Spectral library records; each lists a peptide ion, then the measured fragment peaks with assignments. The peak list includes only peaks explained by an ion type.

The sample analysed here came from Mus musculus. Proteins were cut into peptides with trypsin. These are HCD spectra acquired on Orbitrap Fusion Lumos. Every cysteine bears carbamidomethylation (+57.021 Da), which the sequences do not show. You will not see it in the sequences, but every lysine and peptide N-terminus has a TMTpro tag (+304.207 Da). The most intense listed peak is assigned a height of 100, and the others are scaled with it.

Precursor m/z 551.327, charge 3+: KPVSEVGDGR
158.093 5 y1-NH3
175.119 8 y1
215.114 6 y2-NH3
232.141 100 y2
305.215 11 whole tag
369.263 38 b1²⁺
467.324 10 b3²⁺
503.259 14 y5
575.361 18 b5²⁺
624.894 5 b6²⁺
710.920 35 b8²⁺
719.333 9 y7
915.455 62 y9
Probability correct: 99%